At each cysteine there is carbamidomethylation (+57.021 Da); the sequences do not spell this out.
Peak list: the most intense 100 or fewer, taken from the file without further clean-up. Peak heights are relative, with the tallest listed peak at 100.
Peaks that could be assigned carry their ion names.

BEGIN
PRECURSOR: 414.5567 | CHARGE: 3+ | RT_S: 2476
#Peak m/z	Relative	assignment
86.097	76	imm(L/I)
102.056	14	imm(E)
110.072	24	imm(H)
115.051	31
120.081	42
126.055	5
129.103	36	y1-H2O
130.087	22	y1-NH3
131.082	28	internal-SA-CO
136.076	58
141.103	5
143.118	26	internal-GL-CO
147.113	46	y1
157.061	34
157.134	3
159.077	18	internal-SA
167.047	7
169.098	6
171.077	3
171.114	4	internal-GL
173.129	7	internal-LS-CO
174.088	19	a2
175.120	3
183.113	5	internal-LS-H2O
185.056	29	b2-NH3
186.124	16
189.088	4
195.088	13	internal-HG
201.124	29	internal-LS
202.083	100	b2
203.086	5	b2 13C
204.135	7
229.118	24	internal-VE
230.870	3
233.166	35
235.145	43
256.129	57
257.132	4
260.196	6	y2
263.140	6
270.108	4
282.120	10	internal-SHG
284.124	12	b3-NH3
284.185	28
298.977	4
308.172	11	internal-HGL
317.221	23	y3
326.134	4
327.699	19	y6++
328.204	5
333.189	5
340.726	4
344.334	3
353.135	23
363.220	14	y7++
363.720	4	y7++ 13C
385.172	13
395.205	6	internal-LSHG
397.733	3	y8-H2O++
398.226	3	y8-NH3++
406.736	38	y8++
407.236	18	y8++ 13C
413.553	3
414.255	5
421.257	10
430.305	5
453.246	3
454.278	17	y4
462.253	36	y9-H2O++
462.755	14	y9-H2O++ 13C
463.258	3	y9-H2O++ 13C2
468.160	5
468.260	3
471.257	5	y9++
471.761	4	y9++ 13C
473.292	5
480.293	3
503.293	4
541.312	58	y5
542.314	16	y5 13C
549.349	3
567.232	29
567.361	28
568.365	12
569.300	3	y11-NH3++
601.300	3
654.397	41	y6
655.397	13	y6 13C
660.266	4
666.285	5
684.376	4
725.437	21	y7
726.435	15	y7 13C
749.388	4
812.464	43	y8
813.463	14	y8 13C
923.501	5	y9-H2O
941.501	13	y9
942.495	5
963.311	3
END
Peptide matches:
1. SNVESALSHGLK: confident, 99%
Modified residues: none
Precursor error: +5.7 ppm
Protein match: Nucleolar protein 8 (NOL8, Q76FK4)
Residues: 432-443
Precursor neutral mass: 1240.648 Da
Order not shown by the fragments: S1-N2

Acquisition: Taxon: Homo sapiens. Recorded for this sample: treatment: SP1 motif DNA; method: label-free; digestion: trypsin and LysC. Enzyme used for proteolysis: trypsin. The fragments were produced by HCD.